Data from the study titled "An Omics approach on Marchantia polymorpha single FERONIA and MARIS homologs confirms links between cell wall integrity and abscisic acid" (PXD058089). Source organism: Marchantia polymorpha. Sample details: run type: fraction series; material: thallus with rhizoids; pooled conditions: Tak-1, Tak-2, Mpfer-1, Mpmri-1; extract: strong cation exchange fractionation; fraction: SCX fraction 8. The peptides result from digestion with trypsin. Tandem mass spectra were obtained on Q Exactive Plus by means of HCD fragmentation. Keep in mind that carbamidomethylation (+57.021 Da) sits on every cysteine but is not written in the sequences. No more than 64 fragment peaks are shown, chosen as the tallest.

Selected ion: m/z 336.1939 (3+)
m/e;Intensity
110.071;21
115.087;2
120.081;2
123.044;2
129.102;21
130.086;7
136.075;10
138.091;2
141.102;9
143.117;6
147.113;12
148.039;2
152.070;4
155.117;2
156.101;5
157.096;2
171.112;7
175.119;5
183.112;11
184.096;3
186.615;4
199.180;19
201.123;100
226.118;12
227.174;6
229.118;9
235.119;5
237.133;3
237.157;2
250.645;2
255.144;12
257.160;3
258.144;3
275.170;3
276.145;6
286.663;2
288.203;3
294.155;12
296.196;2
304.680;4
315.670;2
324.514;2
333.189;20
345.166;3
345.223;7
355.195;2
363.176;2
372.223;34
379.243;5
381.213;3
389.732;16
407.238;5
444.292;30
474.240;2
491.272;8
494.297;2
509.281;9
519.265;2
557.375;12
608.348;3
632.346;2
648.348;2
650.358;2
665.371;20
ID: DLLGVHPQK
Est. probability: 0.99
Mods: none; Formula: C45H75N13O13; Monoisotopic mass: 1005.5607 Da; Precursor mass error: -0.9 ppm; Share of listed intensity explained: 73%; Backbone bonds with an ion: 7 of 8; Species: Marchantia polymorpha; Measured neutral mass: 1005.560 Da; Residues whose order the peaks leave open: D1-L2
Peak annotations:
immonium H	110.071
y1-H2O	129.102
y1-NH3	130.086
y2++	138.091
int LG-CO	143.117
y1	147.113
int GV	157.096
int LG	171.112
y3++	186.615
int LL-CO	199.180
a2	201.123
int PQ	226.118
int LL	227.174
b2	229.118
int HP	235.119
int VH	237.133
y4++	255.144
y2-H2O	257.160
y2-NH3	258.144
y2	275.170
int GVH	294.155
y5++	304.680
y6++	333.189
y3-NH3	355.195
int HPQ	363.176
y3	372.223
b4-H2O	381.213
y7++	389.732
int LGVH	407.238
y4-H2O	491.272
y4	509.281
y5	608.348
y6-NH3	648.348
y6	665.371